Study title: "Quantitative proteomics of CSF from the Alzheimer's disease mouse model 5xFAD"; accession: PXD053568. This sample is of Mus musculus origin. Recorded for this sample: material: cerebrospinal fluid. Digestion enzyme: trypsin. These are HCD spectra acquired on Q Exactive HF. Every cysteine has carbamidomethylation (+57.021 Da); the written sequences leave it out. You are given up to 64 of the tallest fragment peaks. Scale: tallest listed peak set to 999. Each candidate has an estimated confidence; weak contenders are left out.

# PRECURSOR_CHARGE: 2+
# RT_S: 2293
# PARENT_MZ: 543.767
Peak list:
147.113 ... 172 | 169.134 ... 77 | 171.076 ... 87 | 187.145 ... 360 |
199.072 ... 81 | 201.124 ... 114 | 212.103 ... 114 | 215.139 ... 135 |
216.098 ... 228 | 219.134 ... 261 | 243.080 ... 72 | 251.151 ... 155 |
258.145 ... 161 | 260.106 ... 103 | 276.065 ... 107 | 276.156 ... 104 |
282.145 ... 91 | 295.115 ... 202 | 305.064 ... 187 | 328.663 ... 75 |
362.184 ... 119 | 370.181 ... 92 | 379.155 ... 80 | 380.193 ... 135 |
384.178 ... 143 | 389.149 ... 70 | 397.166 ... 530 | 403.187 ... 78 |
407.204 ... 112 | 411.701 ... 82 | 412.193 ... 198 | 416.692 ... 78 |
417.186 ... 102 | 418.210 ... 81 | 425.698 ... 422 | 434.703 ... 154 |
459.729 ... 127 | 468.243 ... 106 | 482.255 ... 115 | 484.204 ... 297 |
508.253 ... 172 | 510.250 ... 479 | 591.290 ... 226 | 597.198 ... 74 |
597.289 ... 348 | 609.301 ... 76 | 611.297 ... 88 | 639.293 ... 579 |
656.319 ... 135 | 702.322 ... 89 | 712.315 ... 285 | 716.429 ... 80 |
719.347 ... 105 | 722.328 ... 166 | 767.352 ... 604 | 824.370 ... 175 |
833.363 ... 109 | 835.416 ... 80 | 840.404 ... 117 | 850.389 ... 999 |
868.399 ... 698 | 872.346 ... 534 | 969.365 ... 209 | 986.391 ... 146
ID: MQHLEQTLS
Match probability: 99%
Runners-up: nothing close
Formula: C45H75N13O16S; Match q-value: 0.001; Measured neutral mass: 1085.519 Da; Specificity: one end was not made by the enzyme
What each peak is: 187.145: int. TL-CO, 201.124: y2-H2O, 215.139: int. TL, 219.134: y2, 243.080: b2-NH3, 251.151: int. HL, 260.106: b2, 362.184: int. HLE-H2O, 379.155: b3-H2O, 380.193: int. HLE, 384.178: b6^2, 397.166: b3, 425.698: b7-H2O^2, 434.703: b7^2, 482.255: a4, 508.253: int. QHLE, 510.250: b4, 611.297: a5, 639.293: b5, 767.352: b6, 840.404: a7, 850.389: b7-H2O, 868.399: b7